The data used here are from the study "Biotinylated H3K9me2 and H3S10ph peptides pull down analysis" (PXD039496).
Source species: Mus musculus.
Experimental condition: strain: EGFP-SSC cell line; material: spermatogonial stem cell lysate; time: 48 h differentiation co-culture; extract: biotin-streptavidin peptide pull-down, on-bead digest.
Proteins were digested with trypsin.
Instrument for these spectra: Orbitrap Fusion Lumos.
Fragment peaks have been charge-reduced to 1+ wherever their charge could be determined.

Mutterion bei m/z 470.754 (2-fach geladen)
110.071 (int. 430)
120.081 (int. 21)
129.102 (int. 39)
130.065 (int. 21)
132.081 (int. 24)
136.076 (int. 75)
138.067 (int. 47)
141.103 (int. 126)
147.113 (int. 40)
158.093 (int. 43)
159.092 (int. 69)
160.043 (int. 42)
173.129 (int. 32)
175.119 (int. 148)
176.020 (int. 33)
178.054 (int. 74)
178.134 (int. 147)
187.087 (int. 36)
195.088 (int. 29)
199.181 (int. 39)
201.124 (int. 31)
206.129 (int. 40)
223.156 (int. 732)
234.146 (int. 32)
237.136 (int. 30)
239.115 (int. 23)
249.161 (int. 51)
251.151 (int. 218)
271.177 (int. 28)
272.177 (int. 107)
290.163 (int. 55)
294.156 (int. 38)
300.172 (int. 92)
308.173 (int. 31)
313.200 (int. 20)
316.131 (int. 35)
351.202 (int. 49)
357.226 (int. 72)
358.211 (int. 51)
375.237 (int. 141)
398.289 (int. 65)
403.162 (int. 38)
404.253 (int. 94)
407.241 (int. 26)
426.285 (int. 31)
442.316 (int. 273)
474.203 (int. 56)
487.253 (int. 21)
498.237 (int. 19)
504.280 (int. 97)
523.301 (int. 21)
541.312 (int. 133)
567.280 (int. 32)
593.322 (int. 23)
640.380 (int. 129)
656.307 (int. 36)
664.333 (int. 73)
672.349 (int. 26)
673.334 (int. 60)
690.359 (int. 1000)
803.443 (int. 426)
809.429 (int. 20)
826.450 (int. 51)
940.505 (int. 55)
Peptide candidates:
1. HIWESLR [almost certain, 99%]
Molecular formula: C43H65N13O11 | Matched intensity: 64% | Bonds covered: 5 of 6 | Organism: Mus musculus | Precursor neutral mass: 939.493 Da | Order not fixed by the main ion series: S5-L6
Ion assignments:
ion	m/z
y5	690.36
a2	223.16
imm(H)	110.07
y6	803.44
b2	251.15
y1	175.12
y3	375.24
internal IW-CO	272.18
y4	504.28
internal IW	300.17
y3-H2O	357.23
imm(W)	159.09
y5-NH3	673.33
precursor	940.51
y3-NH3	358.21
y1-NH3	158.09
internal WES	403.16
internal WE	316.13
internal SL-CO	173.13
internal SL	201.12
y2-NH3	271.18
y5-H2O	672.35
y4-NH3	487.25